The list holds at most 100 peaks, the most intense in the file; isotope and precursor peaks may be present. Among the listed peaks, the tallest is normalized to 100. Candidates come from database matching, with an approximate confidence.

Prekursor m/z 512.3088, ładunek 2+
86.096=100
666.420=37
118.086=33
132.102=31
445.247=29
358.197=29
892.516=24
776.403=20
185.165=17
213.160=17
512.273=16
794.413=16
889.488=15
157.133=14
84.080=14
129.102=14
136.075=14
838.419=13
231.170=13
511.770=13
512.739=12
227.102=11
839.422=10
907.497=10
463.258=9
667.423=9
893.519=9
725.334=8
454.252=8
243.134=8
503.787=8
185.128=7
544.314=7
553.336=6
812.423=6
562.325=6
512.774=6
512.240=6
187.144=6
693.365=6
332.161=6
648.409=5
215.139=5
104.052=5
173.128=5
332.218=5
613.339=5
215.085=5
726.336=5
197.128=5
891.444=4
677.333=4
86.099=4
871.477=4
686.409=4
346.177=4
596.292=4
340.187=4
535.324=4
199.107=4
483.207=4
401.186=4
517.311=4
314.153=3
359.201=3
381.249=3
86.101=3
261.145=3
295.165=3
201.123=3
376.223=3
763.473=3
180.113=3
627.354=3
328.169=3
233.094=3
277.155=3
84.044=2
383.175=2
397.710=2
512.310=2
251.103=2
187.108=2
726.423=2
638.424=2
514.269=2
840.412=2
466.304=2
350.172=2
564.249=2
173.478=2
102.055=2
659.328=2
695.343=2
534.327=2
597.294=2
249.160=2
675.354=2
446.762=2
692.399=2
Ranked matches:
#1 [Gln->pyro-Glu]-QLLKSLPEL (prob. 99%)
Molecular formula: C48H82N10O14
Matched intensity: 38%
Taxon: Homo sapiens
Precursor neutral mass: 1022.603 Da
Order not shown by the fragments: Q1-L3
Ion assignments: 132.102 y1; 261.145 y2; 358.197 y3; 686.409 y6; 466.304 b4; 553.336 b5; 666.420 b6; 763.473 b7; 892.516 b8; 446.762 b8 2+; 243.134 y2-H2O; 340.187 y3-H2O; 535.324 b5-H2O; 648.409 b6-H2O; 84.044 a1; 197.128 a2; 638.424 a6; 512.310 precursor 2+; 84.080 immonium K-NH3; 86.096 immonium L/I; 102.055 immonium E; 359.201 y3 iso1; 667.423 b6 iso1; 893.519 b8 iso1
Probable second peptide in the scan: VLYSVMTLV [z=2] - 118.086 y1; 213.160 b2; 231.170 y2; 332.218 y3; 376.223 b3; 463.258 b4; 562.325 b5; 693.365 b6; 794.413 b7; 812.423 y7; 907.497 b8

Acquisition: Sample: Homo sapiens. Experimental condition: run type: fraction series; strain: SK-N-MC expressing HLA-A*02:01; material: cells; health: Ewing sarcoma; treatment: interferon gamma; dose: 100 IU/mL; time: 24 h; extract: HLA class I peptides (bb7.2 immunoprecipitation); fraction: 7. Undigested sample; no protease applied. The instrument in this experiment was Orbitrap Fusion; ions were fragmented by HCD.